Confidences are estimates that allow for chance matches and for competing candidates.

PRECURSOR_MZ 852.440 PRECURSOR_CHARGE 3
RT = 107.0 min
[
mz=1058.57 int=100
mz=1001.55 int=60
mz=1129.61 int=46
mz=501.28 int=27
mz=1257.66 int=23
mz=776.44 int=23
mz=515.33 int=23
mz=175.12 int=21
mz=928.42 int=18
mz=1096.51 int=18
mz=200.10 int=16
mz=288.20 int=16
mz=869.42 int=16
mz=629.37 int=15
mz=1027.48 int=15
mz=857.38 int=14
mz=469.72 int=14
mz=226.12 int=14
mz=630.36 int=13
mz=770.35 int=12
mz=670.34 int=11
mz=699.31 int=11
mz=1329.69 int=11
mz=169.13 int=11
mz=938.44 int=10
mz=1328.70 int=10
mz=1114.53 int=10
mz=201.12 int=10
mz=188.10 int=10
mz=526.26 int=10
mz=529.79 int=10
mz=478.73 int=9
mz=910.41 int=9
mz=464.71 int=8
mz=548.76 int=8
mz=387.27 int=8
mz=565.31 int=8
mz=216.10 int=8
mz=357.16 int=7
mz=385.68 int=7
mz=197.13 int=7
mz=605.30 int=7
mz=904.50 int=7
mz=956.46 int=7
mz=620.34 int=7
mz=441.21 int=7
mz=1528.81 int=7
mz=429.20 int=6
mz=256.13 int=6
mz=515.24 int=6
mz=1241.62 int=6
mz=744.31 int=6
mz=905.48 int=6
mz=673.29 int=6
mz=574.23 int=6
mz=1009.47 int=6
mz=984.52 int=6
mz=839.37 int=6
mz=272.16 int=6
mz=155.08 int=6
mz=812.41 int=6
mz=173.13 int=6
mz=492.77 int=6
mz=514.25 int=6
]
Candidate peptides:
* SAPVC(cam)GD(cam)LAVSLAQAGPQFNQVLR [50%]
* (cam)-SAPVC(cam)GDLAVSLAQAGPQFNQVLR [20%]
The doubt is over which residue is modified.
Assignments under the best match:
155.08 internal GP
169.13 internal PV-CO
173.13 internal SL-CO
175.12 y1
197.13 internal PV
200.10 internal AQ
201.12 internal SL
226.12 internal PQ
256.13 b3
272.16 internal SLA
288.20 y2
357.16 internal PVC(cam)
387.27 y3
492.77 y8-NH3²⁺
501.28 y8²⁺
515.33 y4
529.79 y9²⁺
565.31 y10²⁺
629.37 y5
699.31 internal PVC(cam)GD(cam)L
744.31 b7
776.44 y6
839.37 b8-H2O
857.38 b8
904.50 y7
910.41 b9-H2O
928.42 b9
984.52 y8-NH3
1001.55 y8
1009.47 b10-H2O
1027.48 b10
1058.57 y9
1096.51 b11-H2O
1114.53 b11
1129.61 y10
1257.66 y11
1328.70 y12
1329.69 y12 M+1
1528.81 y14

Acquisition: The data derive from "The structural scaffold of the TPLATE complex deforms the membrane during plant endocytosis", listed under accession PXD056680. Organism(s): Arabidopsis thaliana. Purified TPLATE complex crosslinked with DSSO in solution, reduced, alkylated, Trypsin/LysC digested; nanoLC on 50 cm μPAC C18 column, Orbitrap Fusion Lumos data-dependent acquisition with stepped HCD. Peptides were generated by digestion with trypsin.